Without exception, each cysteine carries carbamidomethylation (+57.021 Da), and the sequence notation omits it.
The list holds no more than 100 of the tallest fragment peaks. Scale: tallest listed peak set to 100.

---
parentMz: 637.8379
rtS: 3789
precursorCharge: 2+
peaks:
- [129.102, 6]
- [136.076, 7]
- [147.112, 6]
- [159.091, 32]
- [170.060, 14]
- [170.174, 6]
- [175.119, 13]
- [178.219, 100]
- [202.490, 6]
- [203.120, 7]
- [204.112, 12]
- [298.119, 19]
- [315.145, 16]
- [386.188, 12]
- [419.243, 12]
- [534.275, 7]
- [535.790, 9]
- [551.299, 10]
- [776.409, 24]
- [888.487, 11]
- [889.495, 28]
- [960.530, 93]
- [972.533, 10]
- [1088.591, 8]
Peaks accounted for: imm W 159.091; y1 175.119; b2-NH3 298.119; b2 315.145; b3 386.188; y3 419.243; y4 534.275; y8-H2O(2+) 535.790; y5 776.409; y6 889.495; y7 960.530; y8 1088.591
Best hit: WQAIK(+114.04)DLMR - high
Mods: a diglycine remnant of ubiquitin on K5
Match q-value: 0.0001
Order not fixed by the main ion series: L7-M8

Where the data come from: Species sampled: Homo sapiens. HEK293T lysates trypsin-digested; K-ε-GG ubiquitin remnant peptides enriched (PTMScan kit); EASY-nLC 1200 C18 120-min gradient; Orbitrap Fusion Lumos DDA, HCD 30%. Recorded for this sample: strain: HEK293T; material: cells; genotype: mysterin RING finger mutant (H4014N) overexpression; extract: K-ε-GG ubiquitin remnant peptide enrichment. Digestion was done with trypsin. Mass spectrometer: Orbitrap Fusion Lumos. Fragmentation method: HCD.